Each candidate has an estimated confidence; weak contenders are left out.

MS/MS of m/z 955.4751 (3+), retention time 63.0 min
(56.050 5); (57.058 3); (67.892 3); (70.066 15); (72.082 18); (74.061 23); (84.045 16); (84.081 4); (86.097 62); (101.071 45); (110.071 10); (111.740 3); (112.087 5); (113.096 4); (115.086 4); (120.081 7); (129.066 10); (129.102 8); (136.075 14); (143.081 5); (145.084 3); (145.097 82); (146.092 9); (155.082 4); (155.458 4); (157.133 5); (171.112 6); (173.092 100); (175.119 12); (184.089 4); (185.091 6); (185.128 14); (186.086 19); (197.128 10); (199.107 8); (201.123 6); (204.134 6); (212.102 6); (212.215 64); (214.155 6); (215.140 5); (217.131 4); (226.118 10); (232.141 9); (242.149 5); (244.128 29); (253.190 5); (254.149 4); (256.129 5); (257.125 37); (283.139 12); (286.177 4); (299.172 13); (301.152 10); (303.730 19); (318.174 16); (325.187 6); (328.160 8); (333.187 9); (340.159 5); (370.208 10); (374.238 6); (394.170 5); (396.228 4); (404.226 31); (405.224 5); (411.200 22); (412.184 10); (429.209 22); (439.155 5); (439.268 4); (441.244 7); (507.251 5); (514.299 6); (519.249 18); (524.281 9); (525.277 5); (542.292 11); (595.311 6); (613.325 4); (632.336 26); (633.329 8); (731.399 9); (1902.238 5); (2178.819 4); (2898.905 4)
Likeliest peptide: TAAGQIALTGDHEFQLTTDYVLDATGR 99%
Mods: none
Formula: C124H194N34O44
Bonds covered: 13 of 26
Precursor neutral mass: 2863.403 Da
Interpreted peaks: 72.08 -> immonium V; 74.06 -> a(1)+; 84.05 -> immonium E-H2O; 86.10 -> immonium L/I; 101.07 -> immonium Q; 110.07 -> immonium H; 112.09 -> immonium R-NH3; 115.09 -> int(AA-CO); 120.08 -> immonium F; 129.07 -> int(AG); 136.08 -> immonium Y; 143.08 -> int(AA); 145.10 -> a(2)+; 155.08 -> b(2)-H2O+; 157.13 -> int(IA-CO); 173.09 -> b(2)+; 175.12 -> y(1)+; 185.13 -> int(IA); 186.09 -> int(GQ); 197.13 -> int(LT-H2O); 214.16 -> int(QI-CO); 215.14 -> int(LT); 226.12 -> b(3)-H2O+; 232.14 -> y(2)+; 242.15 -> int(QI); 244.13 -> b(3)+; 257.13 -> int(AGQ); 283.14 -> b(4)-H2O+; 286.18 -> int(ALT); 299.17 -> int(GQI); 301.15 -> b(4)+; 328.16 -> int(AAGQ); 333.19 -> y(3)+; 370.21 -> int(AGQI); 404.23 -> y(4)+; 411.20 -> b(5)-H2O+; 412.18 -> b(5)-NH3+; 429.21 -> b(5)+; 439.16 -> int(GDHE); 514.30 -> a(6)+; 519.25 -> y(5)+; 524.28 -> b(6)-H2O+; 542.29 -> b(6)+; 595.31 -> b(7)-H2O+; 613.33 -> b(7)+; 632.34 -> y(6)+; 731.40 -> y(7)+

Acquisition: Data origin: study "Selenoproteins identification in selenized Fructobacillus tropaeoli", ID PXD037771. Sample origin: Fructobacillus tropaeoli. Recorded for this sample: strain: CRL 2034; material: cell-free extract; medium: MRSf; time: 24 h growth; extract: size-exclusion chromatography selenium peak fraction, trypsin digest. The proteins had been digested by trypsin. For these measurements the instrument was Q Exactive HF and fragmentation was done by HCD.